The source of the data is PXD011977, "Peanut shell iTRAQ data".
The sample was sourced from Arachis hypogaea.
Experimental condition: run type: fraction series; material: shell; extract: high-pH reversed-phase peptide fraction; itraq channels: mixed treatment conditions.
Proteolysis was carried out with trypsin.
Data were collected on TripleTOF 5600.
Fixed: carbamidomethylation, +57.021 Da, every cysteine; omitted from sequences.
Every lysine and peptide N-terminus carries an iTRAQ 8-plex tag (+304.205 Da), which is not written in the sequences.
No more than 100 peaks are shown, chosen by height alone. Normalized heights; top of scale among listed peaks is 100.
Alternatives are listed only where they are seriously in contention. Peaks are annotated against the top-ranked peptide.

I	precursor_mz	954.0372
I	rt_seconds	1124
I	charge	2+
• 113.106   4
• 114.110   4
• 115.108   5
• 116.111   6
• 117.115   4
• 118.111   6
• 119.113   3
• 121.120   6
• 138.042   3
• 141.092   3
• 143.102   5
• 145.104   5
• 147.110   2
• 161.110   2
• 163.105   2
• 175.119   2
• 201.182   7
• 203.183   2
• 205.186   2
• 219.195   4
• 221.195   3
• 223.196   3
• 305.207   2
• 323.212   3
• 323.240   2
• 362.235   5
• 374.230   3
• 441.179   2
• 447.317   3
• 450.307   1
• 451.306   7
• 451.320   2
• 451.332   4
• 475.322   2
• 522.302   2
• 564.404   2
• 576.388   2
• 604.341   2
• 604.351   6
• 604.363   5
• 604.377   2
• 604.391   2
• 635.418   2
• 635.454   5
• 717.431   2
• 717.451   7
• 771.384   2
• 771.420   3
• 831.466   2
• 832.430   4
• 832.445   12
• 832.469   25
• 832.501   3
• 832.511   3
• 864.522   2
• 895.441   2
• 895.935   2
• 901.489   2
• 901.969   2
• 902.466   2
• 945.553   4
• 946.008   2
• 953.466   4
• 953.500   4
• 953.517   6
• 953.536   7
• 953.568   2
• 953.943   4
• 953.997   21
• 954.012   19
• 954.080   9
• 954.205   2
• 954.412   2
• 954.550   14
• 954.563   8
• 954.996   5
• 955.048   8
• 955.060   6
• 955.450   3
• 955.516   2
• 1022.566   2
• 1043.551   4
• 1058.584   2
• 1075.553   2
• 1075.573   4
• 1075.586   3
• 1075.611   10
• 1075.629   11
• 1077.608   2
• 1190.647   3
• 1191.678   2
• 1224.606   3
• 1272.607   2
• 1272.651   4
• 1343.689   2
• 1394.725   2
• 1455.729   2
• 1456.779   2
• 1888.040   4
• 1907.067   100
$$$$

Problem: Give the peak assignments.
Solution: 113.106 is reporter, 114.110 is reporter, 115.108 is reporter, 116.111 is reporter, 117.115 is reporter, 118.111 is reporter, 119.113 is reporter, 121.120 is reporter, 362.235 is b1, 447.317 is a2, 451.320 is y1, 475.322 is b2, 564.404 is y2, 604.363 is b3, 635.454 is y3, 717.451 is b4, 832.469 is b5, 864.522 is y5, 1043.551 is b7, 1058.584 is y7-NH3, 1075.611 is y7, 1190.647 is y8, 1272.651 is b9, 1343.689 is b10, 1456.779 is b11

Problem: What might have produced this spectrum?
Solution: GLEIDPNNDALK
Reliability: almost certain

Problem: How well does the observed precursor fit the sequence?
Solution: The expected m/z is 954.0383, making the error -1.2 ppm.

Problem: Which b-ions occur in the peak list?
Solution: b1, b2, b3, b4, b5, b7, b9, b10 and b11.

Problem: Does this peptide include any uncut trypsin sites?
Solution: No missed cleavages.

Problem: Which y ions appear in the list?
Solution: y1, y2, y3, y5, y7 and y8.